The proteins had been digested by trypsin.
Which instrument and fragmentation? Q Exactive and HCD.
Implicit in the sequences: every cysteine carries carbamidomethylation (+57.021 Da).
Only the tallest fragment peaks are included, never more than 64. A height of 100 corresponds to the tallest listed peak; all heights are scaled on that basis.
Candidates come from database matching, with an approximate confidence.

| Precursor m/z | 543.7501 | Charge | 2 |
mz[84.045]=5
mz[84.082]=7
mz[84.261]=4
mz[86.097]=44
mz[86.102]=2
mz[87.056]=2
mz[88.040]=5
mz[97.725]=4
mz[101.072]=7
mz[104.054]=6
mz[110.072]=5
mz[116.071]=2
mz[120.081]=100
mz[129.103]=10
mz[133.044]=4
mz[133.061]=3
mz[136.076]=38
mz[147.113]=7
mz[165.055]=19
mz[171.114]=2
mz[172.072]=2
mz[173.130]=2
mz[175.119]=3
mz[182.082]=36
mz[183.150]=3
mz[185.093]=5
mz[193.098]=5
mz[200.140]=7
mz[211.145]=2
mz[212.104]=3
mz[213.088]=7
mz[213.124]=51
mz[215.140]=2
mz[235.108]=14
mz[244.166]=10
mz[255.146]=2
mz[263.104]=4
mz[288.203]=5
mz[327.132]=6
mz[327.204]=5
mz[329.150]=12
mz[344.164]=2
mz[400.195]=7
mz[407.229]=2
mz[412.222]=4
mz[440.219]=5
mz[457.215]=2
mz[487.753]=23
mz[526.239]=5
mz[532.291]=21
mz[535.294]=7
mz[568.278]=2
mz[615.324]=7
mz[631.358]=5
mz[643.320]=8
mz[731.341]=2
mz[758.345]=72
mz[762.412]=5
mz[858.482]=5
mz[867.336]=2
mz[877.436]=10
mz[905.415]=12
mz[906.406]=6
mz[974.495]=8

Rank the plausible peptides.
RQDGSVDFY
Probability correct: 98%
Alternative assignments: none

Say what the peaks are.
182.082 y1, 329.150 y2, 400.195 b3, 457.215 b4, 643.320 b6, 758.345 b7, 905.415 b8, 526.239 b5-H2O, 615.324 a6, 235.108 DF-CO internal, 263.104 DF internal, 84.045 imm(Q-NH3), 88.040 imm(D), 101.072 imm(Q), 120.081 imm(F), 136.076 imm(Y)

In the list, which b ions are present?
b3, b4, b6, b7 and b8.

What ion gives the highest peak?
At m/z 120.081: imm(F), corresponding to the immonium ion of phenylalanine.

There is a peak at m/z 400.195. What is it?
The peak at m/z 400.195 is b3: the first 3 residues (RQD), charge 1+.

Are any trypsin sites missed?
n = 1; after R1.